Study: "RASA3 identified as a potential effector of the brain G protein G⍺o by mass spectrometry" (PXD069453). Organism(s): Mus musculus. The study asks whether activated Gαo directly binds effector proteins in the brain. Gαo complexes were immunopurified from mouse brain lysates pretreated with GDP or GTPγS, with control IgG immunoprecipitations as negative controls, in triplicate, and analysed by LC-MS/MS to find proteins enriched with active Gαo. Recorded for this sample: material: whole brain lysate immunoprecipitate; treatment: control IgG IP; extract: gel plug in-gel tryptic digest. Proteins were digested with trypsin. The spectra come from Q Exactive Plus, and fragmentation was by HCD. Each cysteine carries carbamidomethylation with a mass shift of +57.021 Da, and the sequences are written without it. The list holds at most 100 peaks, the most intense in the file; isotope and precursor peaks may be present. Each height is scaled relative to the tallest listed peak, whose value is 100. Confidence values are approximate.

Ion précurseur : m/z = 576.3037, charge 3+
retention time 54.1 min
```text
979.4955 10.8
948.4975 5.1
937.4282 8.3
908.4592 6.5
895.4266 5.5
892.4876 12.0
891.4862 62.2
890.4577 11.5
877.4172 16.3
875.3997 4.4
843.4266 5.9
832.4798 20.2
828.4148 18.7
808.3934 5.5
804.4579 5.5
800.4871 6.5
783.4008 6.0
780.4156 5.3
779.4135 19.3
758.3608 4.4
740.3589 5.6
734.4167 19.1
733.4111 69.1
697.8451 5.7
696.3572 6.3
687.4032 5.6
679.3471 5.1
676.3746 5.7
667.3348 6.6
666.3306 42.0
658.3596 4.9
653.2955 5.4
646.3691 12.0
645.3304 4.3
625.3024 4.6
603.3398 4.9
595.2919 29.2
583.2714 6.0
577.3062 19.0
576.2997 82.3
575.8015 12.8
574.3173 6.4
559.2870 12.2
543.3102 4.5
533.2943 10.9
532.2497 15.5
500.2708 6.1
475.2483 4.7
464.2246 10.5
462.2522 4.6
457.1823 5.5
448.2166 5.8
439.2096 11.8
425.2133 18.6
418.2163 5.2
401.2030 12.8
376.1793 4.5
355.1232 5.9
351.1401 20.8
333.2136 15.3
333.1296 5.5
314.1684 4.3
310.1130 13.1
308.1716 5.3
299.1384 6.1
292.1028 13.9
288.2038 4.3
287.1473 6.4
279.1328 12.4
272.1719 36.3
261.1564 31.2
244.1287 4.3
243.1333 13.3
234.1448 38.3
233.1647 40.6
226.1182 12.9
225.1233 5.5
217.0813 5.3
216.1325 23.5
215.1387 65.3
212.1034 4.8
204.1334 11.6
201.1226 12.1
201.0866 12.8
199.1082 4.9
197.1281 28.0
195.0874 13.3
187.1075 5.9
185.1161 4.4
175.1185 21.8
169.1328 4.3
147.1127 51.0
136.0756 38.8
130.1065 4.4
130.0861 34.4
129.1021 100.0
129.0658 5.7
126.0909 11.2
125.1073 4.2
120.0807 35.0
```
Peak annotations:
129.1021: y1-H2O
576.2997: precursor(3+)
733.4111: y7
215.1387: a2
147.1127: y1
234.1448: y2
130.0861: y1-NH3
216.1325: y2-H2O
832.4798: y8
734.4167: y7 isotope
877.4172: b8-H2O
333.2136: y3
243.1333: b2
310.1130: int DGH
401.2030: int SLAE
646.3691: y6
439.2096: b8-H2O(2+)
533.2943: y5
448.2166: b8(2+)
697.8451: b13(2+)
740.3589: b7-H2O
225.1233: b2-H2O
895.4266: b8
462.2522: y4
130.1065: y1-H2O isotope
758.3608: b7
314.1684: int LAE
ID: ELSKQDGHVSLAEVSK
Certainty: very strong, 99%
Alternative assignments: -
PTMs: none
Elemental formula: C73H123N21O27
Mass error: -0.3 ppm
Share of listed intensity explained: 43%
Backbone bonds with an ion: 10 of 15
Species: Mus musculus